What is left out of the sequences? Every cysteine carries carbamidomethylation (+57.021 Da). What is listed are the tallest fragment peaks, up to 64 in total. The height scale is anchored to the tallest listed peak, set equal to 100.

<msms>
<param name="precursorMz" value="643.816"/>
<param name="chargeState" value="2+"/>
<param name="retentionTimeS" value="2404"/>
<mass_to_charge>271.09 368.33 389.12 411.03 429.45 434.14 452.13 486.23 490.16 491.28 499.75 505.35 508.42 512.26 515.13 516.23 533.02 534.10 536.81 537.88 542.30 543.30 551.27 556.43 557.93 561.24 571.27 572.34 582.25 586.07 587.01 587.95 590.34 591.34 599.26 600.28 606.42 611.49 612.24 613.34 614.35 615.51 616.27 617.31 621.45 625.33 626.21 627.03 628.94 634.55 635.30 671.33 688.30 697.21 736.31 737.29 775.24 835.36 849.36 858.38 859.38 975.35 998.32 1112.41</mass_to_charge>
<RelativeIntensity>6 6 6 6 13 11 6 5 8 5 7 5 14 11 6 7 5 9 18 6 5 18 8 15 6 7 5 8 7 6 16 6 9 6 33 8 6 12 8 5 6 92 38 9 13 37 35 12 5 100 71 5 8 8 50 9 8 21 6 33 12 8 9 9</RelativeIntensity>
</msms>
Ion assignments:
ion	m/z
y4	512.26
y5 +S	599.26
y6 +H	736.31
y7 +V	835.36
y8 +Y	998.32
y8++	499.75
y9++ +S	543.30
y10++ +S	587.01
b4	452.13
b5 +V	551.27
b6 +H	688.30
b7 +S	775.24
b9 +SL	975.35
b10 +H	1112.41
y5-NH3	582.25
b3-H2O	271.09
b4-H2O	434.14
b6-NH3	671.33
precursor-H2O++	634.55
y5 isotope	600.28
y6 isotope	737.29
Hits:
- NSSYVHSSLHR - firm, 99%
Mods: none
Elemental formula: C54H83N19O18
Monoisotopic mass: 1285.6163 Da
Backbone bonds with an ion: 9 of 10

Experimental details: Tandem mass spectra were obtained on Orbitrap Fusion ETD by means of CID fragmentation. MS2 resolution: low (0.5 m/z tolerance). These are synthetic peptides, not a digest.